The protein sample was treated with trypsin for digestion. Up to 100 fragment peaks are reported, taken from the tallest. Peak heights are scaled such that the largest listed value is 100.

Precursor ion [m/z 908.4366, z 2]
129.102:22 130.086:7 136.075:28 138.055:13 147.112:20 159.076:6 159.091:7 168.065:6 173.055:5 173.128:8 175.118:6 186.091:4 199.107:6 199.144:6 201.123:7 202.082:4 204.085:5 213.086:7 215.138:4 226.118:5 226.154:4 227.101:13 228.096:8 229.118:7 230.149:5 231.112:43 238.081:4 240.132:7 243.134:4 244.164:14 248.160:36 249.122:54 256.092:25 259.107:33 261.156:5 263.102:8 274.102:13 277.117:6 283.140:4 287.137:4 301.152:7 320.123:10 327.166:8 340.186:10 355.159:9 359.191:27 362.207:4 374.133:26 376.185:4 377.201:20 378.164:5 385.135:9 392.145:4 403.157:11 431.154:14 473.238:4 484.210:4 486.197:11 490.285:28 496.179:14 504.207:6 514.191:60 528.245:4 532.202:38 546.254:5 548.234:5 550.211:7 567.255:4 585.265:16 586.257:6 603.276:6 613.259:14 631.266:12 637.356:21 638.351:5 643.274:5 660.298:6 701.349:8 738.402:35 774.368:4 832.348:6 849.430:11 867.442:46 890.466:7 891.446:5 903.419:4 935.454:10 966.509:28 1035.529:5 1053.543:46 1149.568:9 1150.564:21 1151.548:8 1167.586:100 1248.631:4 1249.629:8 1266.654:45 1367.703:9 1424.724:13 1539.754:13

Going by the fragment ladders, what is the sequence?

The uncharged mass of the precursor at m/z 908.4366 (2+) is 1814.859 Da.

From the C-terminus, the y series, with water plus one proton (19.018) as its origin:
y1 147.112: +128.094 = K
y2 248.160: +101.048 = T
y3 377.201: +129.041 = E
y4 490.285: +113.084 = L/I
y5 637.356: +147.071 = F
y6 738.402: +101.046 = T
y7 867.442: +129.040 = E
y8 966.509: +99.067 = V
y9 1053.543: +87.034 = S
y10 1167.586: +114.043 = N
y11 1266.654: +99.068 = V
y12 1367.703: +101.049 = T
y13 1424.724: +57.021 = G
y14 1539.754: +115.030 = D
Step from the last y ion to MH+: 276.11 = possibly E + F (order not shown)

Take a proton (1.007) as the start and read the b series from the N-terminus:
b2 277.117: +276.110 = possibly E + F (order not shown)
b3 392.145: +115.028 = D
b5 550.211: +158.066 = possibly A + S, or G + T (order not shown)

So far the sequence reads (276.110 Da)DGTVNSVETFLETK, with masses in place of the unread parts. Each L may be isoleucine.

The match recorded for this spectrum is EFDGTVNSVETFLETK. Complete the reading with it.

- EF: calculated 276.111, observed 276.110
Whole peptide: calculated 1814.857 Da, measured 1814.859.

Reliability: 99%
Peak labels:
y1-H2O: 129.10
y1-NH3: 130.09
y1: 147.11
GT internal: 159.08
DG internal: 173.06
TV-CO internal: 173.13
TV internal: 201.12
NS internal: 202.08
LE-CO internal: 215.14
VE internal: 229.12
y2-H2O: 230.15
LE internal: 243.13
y2: 248.16
a2: 249.12
DGT-H2O internal: 256.09
b2-H2O: 259.11
FL internal: 261.16
FD internal: 263.10
DGT internal: 274.10
b2: 277.12
VNS-H2O internal: 283.14
VNS internal: 301.15
FDG internal: 320.12
y3-H2O: 359.19
TFL internal: 362.21
b3-H2O: 374.13
y3: 377.20
ETF internal: 378.16
b3: 392.15
b4-H2O: 431.15
y4: 490.29
b5-H2O: 532.20
b5: 550.21
b6-H2O: 631.27
y5: 637.36
y6: 738.40
b8-H2O: 832.35
y7-H2O: 849.43
y7: 867.44
y8: 966.51
y9-H2O: 1035.53
y9: 1053.54
y10-H2O: 1149.57
y10-NH3: 1150.56
y10: 1167.59
y11-NH3: 1249.63
y11: 1266.65
y12: 1367.70
y13: 1424.72
y14: 1539.75